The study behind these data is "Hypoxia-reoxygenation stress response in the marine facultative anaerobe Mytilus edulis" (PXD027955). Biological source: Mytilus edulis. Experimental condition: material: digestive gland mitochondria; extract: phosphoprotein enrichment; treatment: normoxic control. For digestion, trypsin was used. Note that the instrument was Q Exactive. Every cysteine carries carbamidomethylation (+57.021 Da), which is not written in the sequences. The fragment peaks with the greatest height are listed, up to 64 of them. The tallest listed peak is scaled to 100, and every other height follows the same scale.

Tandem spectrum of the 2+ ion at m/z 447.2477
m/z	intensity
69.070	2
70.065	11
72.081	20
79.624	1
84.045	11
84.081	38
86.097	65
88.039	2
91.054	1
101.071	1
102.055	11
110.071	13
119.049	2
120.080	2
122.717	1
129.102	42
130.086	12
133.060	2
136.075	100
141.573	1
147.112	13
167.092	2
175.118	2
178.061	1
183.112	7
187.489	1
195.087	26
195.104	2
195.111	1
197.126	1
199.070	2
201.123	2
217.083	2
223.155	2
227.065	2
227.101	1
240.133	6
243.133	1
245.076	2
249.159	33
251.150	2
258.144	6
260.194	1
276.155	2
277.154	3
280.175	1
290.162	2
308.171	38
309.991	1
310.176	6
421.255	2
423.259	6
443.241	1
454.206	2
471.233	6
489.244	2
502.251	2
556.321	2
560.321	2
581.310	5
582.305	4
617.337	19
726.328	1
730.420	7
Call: YIGHIYK
Probability: 99%
Runners-up: none close
Modified residues: none
Error: +0.2 ppm
Bonds covered: 6 of 6
Measured neutral mass: 892.481 Da
Order taken from the database: none
Peak labels:
m/z 136.075: immonium Y
m/z 86.097: immonium L/I
m/z 129.102: y1-H2O
m/z 84.081: immonium K-NH3
m/z 308.171: int. IGH
m/z 249.159: a2
m/z 195.087: int. GH
m/z 617.337: y5
m/z 147.112: y1
m/z 110.071: immonium H
m/z 130.086: y1-NH3
m/z 730.420: y6
m/z 471.233: b4
m/z 310.176: y2
m/z 423.259: y3
m/z 277.154: b2
m/z 167.092: int. GH-CO
m/z 251.150: int. HI
m/z 421.255: int. IGHI
m/z 223.155: int. HI-CO
m/z 560.321: y4
m/z 443.241: a4